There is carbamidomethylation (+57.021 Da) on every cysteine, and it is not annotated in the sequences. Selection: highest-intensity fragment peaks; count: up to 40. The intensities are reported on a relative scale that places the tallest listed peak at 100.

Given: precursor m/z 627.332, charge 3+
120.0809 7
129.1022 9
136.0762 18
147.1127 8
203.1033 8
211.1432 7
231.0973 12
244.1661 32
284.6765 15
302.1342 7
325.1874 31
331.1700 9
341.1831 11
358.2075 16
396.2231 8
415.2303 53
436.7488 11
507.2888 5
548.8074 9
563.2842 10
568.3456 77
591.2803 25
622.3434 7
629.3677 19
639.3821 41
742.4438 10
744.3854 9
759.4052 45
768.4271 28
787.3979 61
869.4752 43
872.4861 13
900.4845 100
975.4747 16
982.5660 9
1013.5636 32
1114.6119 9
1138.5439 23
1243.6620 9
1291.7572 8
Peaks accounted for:
y1 +K 147.11
y4 +PNG 415.23
y6 +TI 629.37
y7 +L 742.44
b9 975.47
b10 +Y 1138.54
y1-H2O 129.10
imm(F) 120.08
imm(Y) 136.08
Matches: {"KPTFEVTDGYLTIPNGK": "90%"}
Modified residues: none | Formula: C86H134N20O27 | Intensity explained: 19% | Bond coverage: 5 of 16 | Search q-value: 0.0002 | Residues whose order the peaks leave open: K1-G9, T12-I13, P14-G16

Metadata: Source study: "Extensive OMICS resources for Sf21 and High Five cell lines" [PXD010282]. Organisms in this study: Spodoptera frugiperda and Trichoplusia ni. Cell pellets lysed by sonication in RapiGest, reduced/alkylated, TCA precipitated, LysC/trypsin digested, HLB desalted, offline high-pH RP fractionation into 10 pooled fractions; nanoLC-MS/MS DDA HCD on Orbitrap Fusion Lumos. The sample: strain: High Five; material: cells; extract: tryptic peptides, high pH reversed-phase prefractionated; method: MaxQuant Andromeda peak list, HCD FTMS. Proteolytic enzyme: trypsin. Processing: isotope clusters collapsed and converted to charge 1; other peaks left as measured.